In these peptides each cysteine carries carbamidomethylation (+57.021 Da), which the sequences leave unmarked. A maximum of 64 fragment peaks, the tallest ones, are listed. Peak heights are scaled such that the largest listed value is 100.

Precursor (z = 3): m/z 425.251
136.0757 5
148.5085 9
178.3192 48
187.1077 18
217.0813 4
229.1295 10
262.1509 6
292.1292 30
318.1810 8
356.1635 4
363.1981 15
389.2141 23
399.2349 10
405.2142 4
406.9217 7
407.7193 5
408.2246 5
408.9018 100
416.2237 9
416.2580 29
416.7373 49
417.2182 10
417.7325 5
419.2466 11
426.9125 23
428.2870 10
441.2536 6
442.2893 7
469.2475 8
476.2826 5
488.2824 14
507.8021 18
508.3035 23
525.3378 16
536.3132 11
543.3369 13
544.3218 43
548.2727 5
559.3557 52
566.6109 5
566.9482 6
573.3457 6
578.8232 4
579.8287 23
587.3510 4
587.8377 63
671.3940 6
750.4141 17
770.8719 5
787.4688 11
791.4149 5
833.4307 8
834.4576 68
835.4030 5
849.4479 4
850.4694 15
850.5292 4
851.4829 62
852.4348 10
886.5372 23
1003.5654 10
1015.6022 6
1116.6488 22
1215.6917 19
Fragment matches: {"544.3218": "y9++", "587.8377": "y10++", "525.3378": "z4+", "787.4688": "z6+", "886.5372": "z7+", "507.8021": "z8++", "536.3132": "z9++", "579.8287": "z10++", "187.1077": "b2+", "389.2141": "c4+", "488.2824": "c5+", "750.4141": "c7+", "1003.5654": "c9+", "1116.6488": "c10+", "1015.6022": "z8+H+", "419.2466": "precursor-H2O+++", "136.0757": "imm(Y)"}
Call: VSGQVYVRPLR (confidence 99%)
PTMs: none
Intensity explained: 30%
Cleavages seen: 8 of 10

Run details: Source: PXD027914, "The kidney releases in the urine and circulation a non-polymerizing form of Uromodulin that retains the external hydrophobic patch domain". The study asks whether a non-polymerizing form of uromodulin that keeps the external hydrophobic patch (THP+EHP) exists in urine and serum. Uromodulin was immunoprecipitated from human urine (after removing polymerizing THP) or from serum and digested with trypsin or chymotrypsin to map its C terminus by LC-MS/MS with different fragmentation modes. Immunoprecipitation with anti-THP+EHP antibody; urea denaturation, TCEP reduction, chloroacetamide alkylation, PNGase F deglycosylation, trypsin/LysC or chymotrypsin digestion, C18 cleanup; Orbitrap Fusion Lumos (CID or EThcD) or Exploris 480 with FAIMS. The sample: organism: Homo sapiens; method: Orbitrap Fusion Lumos, trypsin digest, EThcD. Enzymatic digestion was performed using trypsin. Fragmentation by EThcD.